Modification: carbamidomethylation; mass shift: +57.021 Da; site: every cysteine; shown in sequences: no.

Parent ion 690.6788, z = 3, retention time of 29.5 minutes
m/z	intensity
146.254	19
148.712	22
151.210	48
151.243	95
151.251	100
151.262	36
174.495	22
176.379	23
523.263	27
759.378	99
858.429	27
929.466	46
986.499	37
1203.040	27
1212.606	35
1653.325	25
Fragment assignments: y8 (759.378); y9 (858.429); b9 (929.466); b10 (986.499); b12 (1212.606)
Possible sequences: {"SAASREDLVGPEVGASPQSGR": 0.60}

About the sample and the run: The sample is from Homo sapiens. Conditions of this sample: strain: HAP1; material: cells; genotype: ADO knockout, transfected with JUNB-FLAG plasmid; health: chronic myelogenous leukemia derived cell line; treatment: non-targeting control siRNA; dose: 25 nM siRNA; medium: IMDM; extract: JUNB-FLAG immunoprecipitation (Flag-Trap), Arg-C digest. Instrument used: Orbitrap Eclipse. Fragmentation used: HCD.